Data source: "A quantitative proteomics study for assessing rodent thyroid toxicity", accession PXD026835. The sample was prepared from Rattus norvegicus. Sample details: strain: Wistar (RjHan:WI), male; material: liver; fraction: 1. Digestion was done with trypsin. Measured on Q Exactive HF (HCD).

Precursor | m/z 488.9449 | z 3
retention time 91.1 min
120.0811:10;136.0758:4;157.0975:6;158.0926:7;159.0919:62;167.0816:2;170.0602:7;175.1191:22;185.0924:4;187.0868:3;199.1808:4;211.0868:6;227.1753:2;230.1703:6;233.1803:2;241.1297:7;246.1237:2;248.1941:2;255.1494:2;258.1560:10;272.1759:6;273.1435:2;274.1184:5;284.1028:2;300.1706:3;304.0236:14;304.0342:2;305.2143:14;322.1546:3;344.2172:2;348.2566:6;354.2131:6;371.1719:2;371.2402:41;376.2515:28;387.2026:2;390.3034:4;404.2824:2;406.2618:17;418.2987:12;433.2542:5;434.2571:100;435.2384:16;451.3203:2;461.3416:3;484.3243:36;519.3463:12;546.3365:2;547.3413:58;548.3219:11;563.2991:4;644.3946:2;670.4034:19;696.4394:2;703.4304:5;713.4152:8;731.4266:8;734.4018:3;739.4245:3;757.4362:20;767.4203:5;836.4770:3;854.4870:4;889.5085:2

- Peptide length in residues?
  Residues: 9.

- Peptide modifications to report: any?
  Yes: a TMTpro tag on the N-terminus and oxidation on M8.

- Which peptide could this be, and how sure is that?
  (tmtpro)-ELPSWILM(ox)R (confidence 0.99)

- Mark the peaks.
  internal-PS-CO at 157.0975, y1-NH3+ at 158.0926, immonium W at 159.0919, internal-PS-H2O at 167.0816, y1+ at 175.1191, internal-PS at 185.0924, internal-IL-CO at 199.1808, internal-IL at 227.1753, internal-SW-CO at 246.1237, y2-CH4SO+ at 258.1560, internal-WI-CO at 272.1759, internal-SW at 274.1184, internal-WI at 300.1706, tag ion at 305.2143, y2+ at 322.1546, internal-PSW at 371.1719, y3-CH4SO+ at 371.2402, internal-SWI at 387.2026, a1+ at 406.2618, b1+ at 434.2571, y3+ at 435.2384, y4-CH4SO+ at 484.3243, a2+ at 519.3463, b2+ at 547.3413, y4+ at 548.3219, b3+ at 644.3946, y5-CH4SO+ at 670.4034, a4+ at 703.4304, b4-H2O+ at 713.4152, b4+ at 731.4266, y5+ at 734.4018, y6-CH4SO+ at 757.4362, y7-CH4SO+ at 854.4870